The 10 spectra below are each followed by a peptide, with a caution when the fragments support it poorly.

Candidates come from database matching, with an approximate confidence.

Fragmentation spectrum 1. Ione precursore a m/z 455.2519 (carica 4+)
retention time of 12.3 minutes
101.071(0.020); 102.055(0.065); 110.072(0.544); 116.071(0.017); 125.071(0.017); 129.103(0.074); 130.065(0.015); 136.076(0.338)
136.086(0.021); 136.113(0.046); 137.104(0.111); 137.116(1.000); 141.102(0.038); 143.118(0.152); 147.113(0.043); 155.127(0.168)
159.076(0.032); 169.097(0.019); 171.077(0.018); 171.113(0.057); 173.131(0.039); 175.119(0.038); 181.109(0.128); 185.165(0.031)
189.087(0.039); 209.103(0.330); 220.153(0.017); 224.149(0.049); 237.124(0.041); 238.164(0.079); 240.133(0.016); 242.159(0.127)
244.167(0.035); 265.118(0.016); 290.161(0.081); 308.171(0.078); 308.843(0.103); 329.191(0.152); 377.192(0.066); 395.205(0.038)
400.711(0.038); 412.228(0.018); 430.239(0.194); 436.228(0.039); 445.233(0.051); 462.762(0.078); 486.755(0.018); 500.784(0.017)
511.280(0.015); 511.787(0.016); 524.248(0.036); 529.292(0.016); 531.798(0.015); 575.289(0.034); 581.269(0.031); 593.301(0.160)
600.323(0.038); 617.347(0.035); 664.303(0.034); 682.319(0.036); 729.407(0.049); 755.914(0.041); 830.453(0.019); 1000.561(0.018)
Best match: HAVSEGTK(+8.01)AVTK(+8.01)YTSSK(+8.01), probability 99%
Chemical formula: C59[13C]18H128N16[15N]6O27
Assignments: immonium E = 102.055, immonium H = 110.072, immonium Y = 136.076, y(1)-H2O = 137.116, internal AV-CO = 143.118, y(1) = 155.127, internal GT = 159.076, internal TS-H2O = 171.077, internal AV = 171.113, a(2) = 181.109, internal TS = 189.087, b(2) = 209.103, internal TK(+8.01)-H2O = 220.153, y(2)-H2O = 224.149, internal YT-CO = 237.124, internal TK(+8.01) = 238.164, y(2) = 242.159, internal YT = 265.118, b(3)-H2O = 290.161, b(3) = 308.171, y(3) = 329.191, b(4)-H2O = 377.192, b(4) = 395.205, b(8)-H2O^2 = 400.711, y(4)-H2O = 412.228, y(4) = 430.239, b(9)-H2O^2 = 436.228, b(9)^2 = 445.233, y(9)^2 = 500.784, b(5) = 524.248, y(5)-H2O = 575.289, b(6) = 581.269, y(5) = 593.301, b(7)-H2O = 664.303, b(7) = 682.319, y(6) = 729.407, y(14)^2 = 755.914, y(7) = 830.453, y(9) = 1000.561

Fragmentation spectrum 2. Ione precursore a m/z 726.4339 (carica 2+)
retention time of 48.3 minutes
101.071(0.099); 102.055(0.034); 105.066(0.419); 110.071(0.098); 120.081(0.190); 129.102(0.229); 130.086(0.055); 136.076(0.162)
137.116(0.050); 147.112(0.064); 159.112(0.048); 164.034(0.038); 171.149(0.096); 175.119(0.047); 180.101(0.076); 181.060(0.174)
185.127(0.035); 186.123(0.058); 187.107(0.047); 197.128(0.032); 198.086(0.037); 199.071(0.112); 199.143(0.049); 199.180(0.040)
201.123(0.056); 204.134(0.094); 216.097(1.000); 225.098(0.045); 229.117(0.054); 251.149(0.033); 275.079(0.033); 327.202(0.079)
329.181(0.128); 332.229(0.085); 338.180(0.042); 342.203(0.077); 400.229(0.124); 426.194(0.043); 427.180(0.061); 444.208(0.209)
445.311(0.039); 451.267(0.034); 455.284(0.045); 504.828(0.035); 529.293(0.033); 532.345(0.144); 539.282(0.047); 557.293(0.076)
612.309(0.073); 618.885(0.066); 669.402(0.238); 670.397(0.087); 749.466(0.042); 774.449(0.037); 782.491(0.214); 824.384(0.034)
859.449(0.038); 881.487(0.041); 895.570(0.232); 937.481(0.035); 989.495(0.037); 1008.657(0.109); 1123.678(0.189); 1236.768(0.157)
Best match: SQLDIIIHSLK(+57.02)K, probability 70% or SQLDIIIHSLKK(+57.02), probability 5%
Too few site-determining ions to place the modification firmly.
Assignments under the best match: immonium Q = 101.071, immonium H = 110.071, y(1)-H2O = 129.102, y(1)-NH3 = 130.086, y(1) = 147.112, b(2)-H2O = 198.086, b(2)-NH3 = 199.071, internal SL = 201.123, b(2) = 216.097, internal HS = 225.098, internal LD = 229.117, internal IH = 251.149, b(3) = 329.181, y(2) = 332.229, internal IHS = 338.180, internal LDI = 342.203, b(4)-H2O = 426.194, b(4)-NH3 = 427.180, b(4) = 444.208, y(3) = 445.311, internal IIHS = 451.267, internal LDII = 455.284, y(8)^2 = 504.828, a(5) = 529.293, y(4) = 532.345, b(5)-H2O = 539.282, b(5) = 557.293, y(10)^2 = 618.885, y(5) = 669.402, y(6) = 782.491, y(7) = 895.570, y(8) = 1008.657, y(9) = 1123.678, y(10) = 1236.768

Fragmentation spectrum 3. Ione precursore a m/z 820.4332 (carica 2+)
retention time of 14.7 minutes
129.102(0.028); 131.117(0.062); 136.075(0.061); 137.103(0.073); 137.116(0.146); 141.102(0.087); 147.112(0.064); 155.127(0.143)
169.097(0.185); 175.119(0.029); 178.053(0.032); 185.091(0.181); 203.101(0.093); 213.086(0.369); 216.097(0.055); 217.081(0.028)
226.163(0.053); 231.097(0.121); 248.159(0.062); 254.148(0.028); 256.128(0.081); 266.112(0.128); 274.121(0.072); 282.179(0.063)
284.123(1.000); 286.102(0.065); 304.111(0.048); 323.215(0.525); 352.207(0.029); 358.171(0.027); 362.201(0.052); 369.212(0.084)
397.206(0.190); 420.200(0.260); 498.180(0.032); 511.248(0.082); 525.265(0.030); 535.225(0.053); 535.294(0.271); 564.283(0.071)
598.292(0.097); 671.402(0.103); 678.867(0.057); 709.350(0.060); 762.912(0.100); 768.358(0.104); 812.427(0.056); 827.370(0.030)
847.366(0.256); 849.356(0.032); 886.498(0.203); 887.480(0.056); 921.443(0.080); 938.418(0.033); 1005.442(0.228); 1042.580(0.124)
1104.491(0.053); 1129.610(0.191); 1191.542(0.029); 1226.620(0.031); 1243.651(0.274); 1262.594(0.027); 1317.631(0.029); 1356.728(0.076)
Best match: DPALNSGVSQK(+8.01)PDPAK(+8.01), probability 99%
Chemical formula: C57[13C]12H114N16[15N]4O25 | Source protein: DNA topoisomerase 2-alpha (TOP2A, P11388)
Assignments: y(1)-H2O = 137.116, internal PA-CO = 141.102, y(1) = 155.127, internal PA = 169.097, a(2) = 185.091, b(2) = 213.086, internal SQ = 216.097, y(2) = 226.163, a(3) = 256.128, b(3)-H2O = 266.112, internal PAL = 282.179, b(3) = 284.123, y(3) = 323.215, internal SQK(+8.01) = 352.207, internal NSGV = 358.171, a(4) = 369.212, b(4) = 397.206, b(5) = 511.248, y(5) = 535.294, y(6) = 671.402, y(13)^2 = 678.867, y(15)^2 = 762.912, y(8) = 886.498, y(10) = 1042.580, y(11) = 1129.610, y(12)-NH3 = 1226.620, y(12) = 1243.651, b(13) = 1317.631, y(13) = 1356.728

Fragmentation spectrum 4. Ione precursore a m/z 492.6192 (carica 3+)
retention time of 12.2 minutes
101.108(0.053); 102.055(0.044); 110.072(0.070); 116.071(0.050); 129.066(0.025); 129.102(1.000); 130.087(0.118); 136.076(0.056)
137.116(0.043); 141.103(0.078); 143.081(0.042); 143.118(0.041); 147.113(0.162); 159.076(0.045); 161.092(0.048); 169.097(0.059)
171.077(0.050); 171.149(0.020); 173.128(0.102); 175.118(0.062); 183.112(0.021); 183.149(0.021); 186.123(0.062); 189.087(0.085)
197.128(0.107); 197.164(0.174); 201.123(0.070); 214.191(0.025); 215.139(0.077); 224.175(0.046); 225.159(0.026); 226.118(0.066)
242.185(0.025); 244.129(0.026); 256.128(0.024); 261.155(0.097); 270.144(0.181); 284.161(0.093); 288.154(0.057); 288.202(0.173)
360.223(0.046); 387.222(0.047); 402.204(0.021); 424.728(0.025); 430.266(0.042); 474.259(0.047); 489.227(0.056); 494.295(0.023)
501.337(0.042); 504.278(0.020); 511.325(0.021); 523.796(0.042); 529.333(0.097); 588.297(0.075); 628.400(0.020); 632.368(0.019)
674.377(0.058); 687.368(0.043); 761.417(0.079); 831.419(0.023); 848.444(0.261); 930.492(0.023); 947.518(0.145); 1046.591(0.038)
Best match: KISTVVSSK(+57.02)EVNK, probability 50% or KISTVVSSKE(+57.02)VNK, probability 20%
Too few site-determining ions to place the modification firmly.
Assignments under the best match: a(1) = 101.108, immonium E = 102.055, y(1)-H2O = 129.102, y(1)-NH3 = 130.087, y(1) = 147.113, a(2) = 214.191, b(2)-H2O = 224.175, b(2)-NH3 = 225.159, b(2) = 242.185, y(2)-NH3 = 244.129, y(2) = 261.155, internal STV-H2O = 270.144, internal STV = 288.154, y(3) = 360.223, internal STVV = 387.222, y(7)^2 = 424.728, b(4) = 430.266, y(8)^2 = 474.259, internal SSK(+57.02)E = 489.227, b(9)^2 = 494.295, a(5) = 501.337, b(5)-H2O = 511.325, y(9)^2 = 523.796, b(5) = 529.333, b(6) = 628.400, y(5) = 674.377, y(6) = 761.417, y(7)-NH3 = 831.419, y(7) = 848.444, y(8)-NH3 = 930.492, y(8) = 947.518, y(9) = 1046.591

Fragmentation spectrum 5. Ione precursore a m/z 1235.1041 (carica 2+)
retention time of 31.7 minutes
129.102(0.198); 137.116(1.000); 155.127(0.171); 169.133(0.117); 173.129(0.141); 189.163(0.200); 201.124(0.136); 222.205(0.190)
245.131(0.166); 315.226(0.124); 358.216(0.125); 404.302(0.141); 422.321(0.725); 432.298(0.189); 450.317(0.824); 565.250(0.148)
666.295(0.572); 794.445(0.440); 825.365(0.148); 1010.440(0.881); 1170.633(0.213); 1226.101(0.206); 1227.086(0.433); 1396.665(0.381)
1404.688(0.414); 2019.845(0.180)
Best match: K(+8.01)ITVPGNFQGHSGAQC(+57.02)ITC(+57.02)SYK(+8.01), probability 60%
Assignments: y(1)-H2O = 137.116, y(1) = 155.127, internal TV-CO = 173.129, internal TV = 201.124, a(2) = 222.205, a(4) = 422.321, b(4)-H2O = 432.298, b(4) = 450.317, y(4) = 565.250, y(5) = 666.295, y(18)^2 = 1010.440, prec-H2O^2 = 1226.101, y(18) = 2019.845

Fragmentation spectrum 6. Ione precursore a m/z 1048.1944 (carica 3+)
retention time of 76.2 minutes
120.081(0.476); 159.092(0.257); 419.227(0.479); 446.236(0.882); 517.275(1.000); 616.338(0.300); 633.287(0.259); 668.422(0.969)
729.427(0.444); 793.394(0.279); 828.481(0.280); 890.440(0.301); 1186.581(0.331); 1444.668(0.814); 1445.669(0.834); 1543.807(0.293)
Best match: K(+8.01)ITAFVPNDGC(+57.02)LNFIEENDEVLVAGFGR(+10.01), probability 90%
Chemical formula: C127[13C]12H214N30[15N]6O44S | Source protein: Small ribosomal subunit protein uS12 (RPS23, P62266)
Assignments: immonium F = 120.081, internal TAFV = 419.227, y(4) = 446.236, y(5) = 517.275, y(6) = 616.338, b(6) = 668.422, y(7) = 729.427, b(14)^2 = 793.394, y(8) = 828.481, y(11) = 1186.581, y(13) = 1444.668, y(13) M+1 = 1445.669

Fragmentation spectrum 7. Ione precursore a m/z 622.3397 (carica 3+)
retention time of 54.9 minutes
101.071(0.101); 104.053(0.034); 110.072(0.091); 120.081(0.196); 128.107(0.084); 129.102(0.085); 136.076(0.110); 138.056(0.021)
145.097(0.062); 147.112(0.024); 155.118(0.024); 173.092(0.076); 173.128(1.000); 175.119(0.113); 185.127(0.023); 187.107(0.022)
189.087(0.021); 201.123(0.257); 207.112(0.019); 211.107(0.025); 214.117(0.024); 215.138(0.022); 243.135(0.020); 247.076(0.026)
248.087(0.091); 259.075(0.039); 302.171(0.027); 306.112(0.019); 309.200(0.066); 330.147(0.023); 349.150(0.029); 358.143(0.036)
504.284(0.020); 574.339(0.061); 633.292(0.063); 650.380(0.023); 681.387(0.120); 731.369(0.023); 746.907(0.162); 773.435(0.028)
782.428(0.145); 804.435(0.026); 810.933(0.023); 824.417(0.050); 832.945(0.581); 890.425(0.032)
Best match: TVTAMDVVYALK(+57.02)RQGR, probability 30%
Assignments: immonium Q = 101.071, immonium M = 104.053, immonium Y = 136.076, internal TA-CO = 145.097, internal TA = 173.092, a(2) = 173.128, y(1) = 175.119, internal AL = 185.127, b(2) = 201.123, internal MD = 247.076, b(3) = 302.171, y(9)^2 = 574.339, y(11)^2 = 681.387, y(12)^2 = 746.907, y(13)^2 = 782.428, y(14)^2 = 832.945

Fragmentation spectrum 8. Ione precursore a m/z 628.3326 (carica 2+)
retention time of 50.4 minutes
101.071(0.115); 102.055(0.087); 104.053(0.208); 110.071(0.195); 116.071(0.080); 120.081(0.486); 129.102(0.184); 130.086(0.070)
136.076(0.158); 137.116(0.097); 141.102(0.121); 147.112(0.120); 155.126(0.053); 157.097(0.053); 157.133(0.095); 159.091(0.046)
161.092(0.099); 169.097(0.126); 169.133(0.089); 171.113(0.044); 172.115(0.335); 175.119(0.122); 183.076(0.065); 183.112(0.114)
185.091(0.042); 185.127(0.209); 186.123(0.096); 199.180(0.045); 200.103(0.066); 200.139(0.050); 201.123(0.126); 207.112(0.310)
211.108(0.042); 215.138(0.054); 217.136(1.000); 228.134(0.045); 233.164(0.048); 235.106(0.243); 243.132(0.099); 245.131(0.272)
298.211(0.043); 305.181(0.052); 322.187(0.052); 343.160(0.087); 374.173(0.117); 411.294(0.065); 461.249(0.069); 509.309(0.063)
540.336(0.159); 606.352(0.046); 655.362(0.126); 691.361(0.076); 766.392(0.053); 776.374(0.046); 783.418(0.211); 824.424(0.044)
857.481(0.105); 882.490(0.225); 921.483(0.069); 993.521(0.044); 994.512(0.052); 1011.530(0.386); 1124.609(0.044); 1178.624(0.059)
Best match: MIEVQDELLR(+10.01), probability 99%
Chemical formula: C47[13C]6H92N10[15N]4O18S | Source protein: Centromere protein U (CENPU, Q71F23)
Assignments: immonium Q = 101.071, immonium E = 102.055, immonium M = 104.053, y(1) = 185.127, a(2) = 217.136, b(2) = 245.131, y(2) = 298.211, internal VQD = 343.160, b(3) = 374.173, y(3) = 411.294, y(4) = 540.336, y(5) = 655.362, y(6)-NH3 = 766.392, y(6) = 783.418, y(7) = 882.490, y(8)-H2O = 993.521, y(8)-NH3 = 994.512, y(8) = 1011.530, y(9) = 1124.609

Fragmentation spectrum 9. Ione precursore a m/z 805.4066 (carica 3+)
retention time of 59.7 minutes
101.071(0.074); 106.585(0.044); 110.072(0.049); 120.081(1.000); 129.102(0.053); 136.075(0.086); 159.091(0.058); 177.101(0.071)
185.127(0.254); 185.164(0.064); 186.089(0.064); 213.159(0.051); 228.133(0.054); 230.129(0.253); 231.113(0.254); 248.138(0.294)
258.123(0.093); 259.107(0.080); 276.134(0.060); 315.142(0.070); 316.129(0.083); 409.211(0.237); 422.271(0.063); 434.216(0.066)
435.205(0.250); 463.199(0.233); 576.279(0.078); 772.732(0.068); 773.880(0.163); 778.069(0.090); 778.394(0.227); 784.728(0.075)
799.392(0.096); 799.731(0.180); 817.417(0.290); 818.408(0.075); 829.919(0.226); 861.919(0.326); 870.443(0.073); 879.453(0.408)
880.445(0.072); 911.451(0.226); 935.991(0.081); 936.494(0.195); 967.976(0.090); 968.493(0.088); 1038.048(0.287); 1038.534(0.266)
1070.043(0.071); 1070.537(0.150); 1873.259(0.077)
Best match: QFGFIVLTTSAGIM(+15.99)DHEEAR(+10.01)R(+10.01), probability 90%
Chemical formula: C92[13C]12H164N22[15N]8O33S | Source protein: Small ribosomal subunit protein uS8 (RPS15A, P62244)
Assignments: a(1) = 101.071, immonium H = 110.072, immonium F = 120.081, y(1) = 185.127, internal IV-CO = 185.164, internal IV = 213.159, a(2) = 248.138, b(2)-H2O = 258.123, b(2)-NH3 = 259.107, b(2) = 276.134, b(3)-H2O = 315.142, b(3)-NH3 = 316.129, y(6)^2 = 409.211, y(3) = 422.271, b(4)-NH3 = 463.199, b(5)-NH3 = 576.279, prec-H2O^3 = 799.392, prec-NH3^3 = 799.731, y(6) = 817.417, y(15)-CH4SO^2 = 829.919, y(15)^2 = 861.919, y(16)-CH4SO^2 = 879.453, y(16)^2 = 911.451, y(19)^2 = 1070.043, y(19)^2 M+1 = 1070.537

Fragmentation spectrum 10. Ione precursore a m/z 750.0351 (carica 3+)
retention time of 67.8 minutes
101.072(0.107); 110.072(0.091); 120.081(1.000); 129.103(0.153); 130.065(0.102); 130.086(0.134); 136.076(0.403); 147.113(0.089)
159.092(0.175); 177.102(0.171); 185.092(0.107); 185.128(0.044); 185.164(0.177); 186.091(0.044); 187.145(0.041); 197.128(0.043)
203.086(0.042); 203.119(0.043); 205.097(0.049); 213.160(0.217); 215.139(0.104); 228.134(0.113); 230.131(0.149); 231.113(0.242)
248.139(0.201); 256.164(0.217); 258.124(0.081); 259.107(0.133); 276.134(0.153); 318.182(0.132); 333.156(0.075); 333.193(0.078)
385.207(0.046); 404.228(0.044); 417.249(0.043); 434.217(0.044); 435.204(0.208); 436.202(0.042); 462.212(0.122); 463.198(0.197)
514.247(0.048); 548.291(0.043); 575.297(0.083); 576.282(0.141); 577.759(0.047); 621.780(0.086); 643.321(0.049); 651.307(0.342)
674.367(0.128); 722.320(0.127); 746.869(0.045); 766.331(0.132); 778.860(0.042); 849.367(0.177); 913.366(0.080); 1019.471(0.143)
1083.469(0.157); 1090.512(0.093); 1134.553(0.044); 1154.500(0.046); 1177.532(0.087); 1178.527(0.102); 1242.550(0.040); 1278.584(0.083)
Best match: QFGFIVLTTSAGIM(+15.99)DHEEAR(+10.01), probability 99%
Chemical formula: C92[13C]6H152N22[15N]4O32S | Source protein: Small ribosomal subunit protein uS8 (RPS15A, P62244)
Assignments: a(1) = 101.072, immonium H = 110.072, immonium F = 120.081, internal FG-CO = 177.102, y(1) = 185.128, internal IV-CO = 185.164, internal LT-CO = 187.145, internal LT-H2O = 197.128, internal FG = 205.097, internal IV = 213.160, internal LT = 215.139, a(2) = 248.139, y(2) = 256.164, b(2)-H2O = 258.124, b(2)-NH3 = 259.107, b(2) = 276.134, internal GFI = 318.182, b(3) = 333.156, y(3) = 385.207, internal GFIV = 417.249, b(4)-H2O = 462.212, b(4)-NH3 = 463.198, y(4) = 514.247, b(5)-H2O = 575.297, b(5)-NH3 = 576.282, y(10)^2 = 577.759, y(5) = 651.307, b(6)-H2O = 674.367, y(13)^2 = 722.320, y(14)-CH4SO^2 = 746.869, y(6) = 766.331, y(14)^2 = 778.860, y(7)-CH4SO = 849.367, y(7) = 913.366, y(9)-CH4SO = 1019.471, y(9) = 1083.469, y(10)-CH4SO = 1090.512, y(10) = 1154.500, y(12)-CH4SO = 1278.584

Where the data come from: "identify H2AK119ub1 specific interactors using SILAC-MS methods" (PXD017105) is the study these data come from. In terms of species, the sample is from Homo sapiens. The peptides come from proteins digested with trypsin. Spectra from Q Exactive, fragmentation method HCD.